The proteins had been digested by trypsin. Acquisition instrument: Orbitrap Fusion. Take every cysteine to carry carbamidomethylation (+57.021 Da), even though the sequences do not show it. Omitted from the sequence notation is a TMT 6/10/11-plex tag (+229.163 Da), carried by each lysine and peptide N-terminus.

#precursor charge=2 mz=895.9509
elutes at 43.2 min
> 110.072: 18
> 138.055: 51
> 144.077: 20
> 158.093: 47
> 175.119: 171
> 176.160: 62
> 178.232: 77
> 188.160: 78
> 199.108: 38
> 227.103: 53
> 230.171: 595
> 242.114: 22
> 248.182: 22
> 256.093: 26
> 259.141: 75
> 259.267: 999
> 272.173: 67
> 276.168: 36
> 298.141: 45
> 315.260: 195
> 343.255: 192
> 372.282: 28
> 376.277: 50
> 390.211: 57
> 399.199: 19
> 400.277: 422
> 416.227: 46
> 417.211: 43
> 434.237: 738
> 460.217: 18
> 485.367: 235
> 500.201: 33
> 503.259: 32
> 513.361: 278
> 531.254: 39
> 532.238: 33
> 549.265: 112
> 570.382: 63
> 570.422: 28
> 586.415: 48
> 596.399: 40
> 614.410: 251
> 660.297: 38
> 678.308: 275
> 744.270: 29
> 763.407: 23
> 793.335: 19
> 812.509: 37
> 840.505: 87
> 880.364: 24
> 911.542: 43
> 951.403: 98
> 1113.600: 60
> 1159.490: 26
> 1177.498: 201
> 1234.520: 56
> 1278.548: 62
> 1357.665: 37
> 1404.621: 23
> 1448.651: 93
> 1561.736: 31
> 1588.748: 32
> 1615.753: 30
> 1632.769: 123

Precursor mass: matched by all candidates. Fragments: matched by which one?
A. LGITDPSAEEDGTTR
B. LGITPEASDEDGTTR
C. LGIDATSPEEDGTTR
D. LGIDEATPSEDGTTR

B

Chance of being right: 0.99
Peaks accounted for:
y1-NH3	158.093
y1	175.119
int(TP)	199.108
int(PE)	227.103
tag ion	230.171
y2-NH3	259.141
y2	276.168
int(PEA)	298.141
a1	315.260
b1	343.255
a2	372.282
b2	400.277
y4-H2O	416.227
y4-NH3	417.211
y4	434.237
a3	485.367
int(PEASD)	500.201
b3	513.361
y5-H2O	531.254
y5-NH3	532.238
y5	549.265
a4	586.415
b4-H2O	596.399
b4	614.410
y6-H2O	660.297
y6	678.308
y7	793.335
a6	812.509
b6	840.505
y8	880.364
b7	911.542
y9	951.403
b9	1113.600
y11-H2O	1159.490
y11	1177.498
y12	1278.548
b11	1357.665
y14	1448.651